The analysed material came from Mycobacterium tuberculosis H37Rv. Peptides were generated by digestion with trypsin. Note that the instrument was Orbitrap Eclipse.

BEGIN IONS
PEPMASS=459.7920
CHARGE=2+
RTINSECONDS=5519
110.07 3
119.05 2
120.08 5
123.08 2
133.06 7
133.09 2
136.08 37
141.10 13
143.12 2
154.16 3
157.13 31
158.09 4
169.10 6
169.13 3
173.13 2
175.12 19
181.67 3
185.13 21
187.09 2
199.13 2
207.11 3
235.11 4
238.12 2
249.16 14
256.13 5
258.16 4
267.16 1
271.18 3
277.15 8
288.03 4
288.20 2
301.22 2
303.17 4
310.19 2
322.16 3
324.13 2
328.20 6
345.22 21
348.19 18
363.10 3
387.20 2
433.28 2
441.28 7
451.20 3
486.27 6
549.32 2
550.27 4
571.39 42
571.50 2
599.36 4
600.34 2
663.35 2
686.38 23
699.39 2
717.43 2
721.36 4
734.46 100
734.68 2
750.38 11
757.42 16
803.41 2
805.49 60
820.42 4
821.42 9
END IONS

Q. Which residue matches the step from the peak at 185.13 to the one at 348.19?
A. Observed difference: 163.06. Matching residue: tyrosine (Y). Residue mass: 163.06.

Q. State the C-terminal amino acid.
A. It is arginine (R).

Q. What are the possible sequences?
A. IAYLLGLR [firm, 99%]

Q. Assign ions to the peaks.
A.
mz,ion
136.08,imm. Y
157.13,a2
158.09,y1-NH3
175.12,y1
185.13,b2
207.11,int AY-CO
235.11,int AY
249.16,int YL-CO
271.18,y2-NH3
277.15,int YL
288.20,y2
328.20,y3-NH3
345.22,y3
348.19,b3
441.28,y4-NH3
571.39,y5
717.43,y6-NH3
734.46,y6
805.49,y7

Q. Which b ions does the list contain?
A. b2 and b3.